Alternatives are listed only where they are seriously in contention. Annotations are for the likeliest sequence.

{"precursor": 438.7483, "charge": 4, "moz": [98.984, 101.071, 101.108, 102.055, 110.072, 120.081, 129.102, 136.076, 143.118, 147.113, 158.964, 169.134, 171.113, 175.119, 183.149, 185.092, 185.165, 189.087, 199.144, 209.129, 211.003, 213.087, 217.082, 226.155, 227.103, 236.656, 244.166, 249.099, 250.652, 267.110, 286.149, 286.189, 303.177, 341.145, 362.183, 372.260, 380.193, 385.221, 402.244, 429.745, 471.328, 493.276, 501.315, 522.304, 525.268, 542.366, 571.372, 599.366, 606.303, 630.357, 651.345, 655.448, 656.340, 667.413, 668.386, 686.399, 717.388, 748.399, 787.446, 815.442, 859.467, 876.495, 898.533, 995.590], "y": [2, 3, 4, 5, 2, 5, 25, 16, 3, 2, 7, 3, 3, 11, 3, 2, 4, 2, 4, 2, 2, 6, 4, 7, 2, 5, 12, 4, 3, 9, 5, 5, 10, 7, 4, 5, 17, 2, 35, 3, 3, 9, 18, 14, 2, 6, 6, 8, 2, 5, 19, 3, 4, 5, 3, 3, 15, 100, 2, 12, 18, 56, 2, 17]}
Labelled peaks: 147.113 is y1 +K, 244.166 is y2 +P, 372.260 is y3 +K, 471.328 is y4 +V, 542.366 is y5 +A, 655.448 is y6 +L, 898.533 is y8 +DQ, 995.590 is y9 +P, 630.357 is y11(2+) +YT, 267.110 is b2 +EH, 380.193 is b3 +L, 493.276 is b4 +I, 656.340 is b5 +Y, 129.102 is y1-H2O, 226.155 is y2-H2O, 249.099 is b2-H2O, 362.183 is b3-H2O, 102.055 is a1, 341.145 is internal PDQ, 525.268 is internal PDQLA, 101.071 is immonium Q, 101.108 is immonium K, 110.072 is immonium H, 136.076 is immonium Y
Likeliest peptide: EHLIYTPDQLAVKPK - 99%
Formula: C81H130N20O23
Calculated monoisotopic mass: 1750.9618 Da
Mass error: +1.3 ppm
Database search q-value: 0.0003
Species: Candidatus Nitrosocaldus
Precursor neutral mass: 1750.964 Da

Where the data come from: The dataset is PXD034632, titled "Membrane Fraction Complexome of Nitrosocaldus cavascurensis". Organism of origin: Candidatus Nitrosocaldus cavascurensis. Recorded for this sample: material: cell membrane fraction; medium: freshwater medium with 1 mM ammonium chloride and 1 mM pyruvate; setting: bioreactor batch culture at 68 °C, pH 7.0; extract: n-dodecyl-beta-D-maltoside solubilized membrane proteins, blue-native PAGE gel bands. The digest was prepared with trypsin. Acquisition was done on Q Exactive HF. These are deconvoluted peaks, so an ion of higher charge, the precursor included, can appear at its 1+ m/z.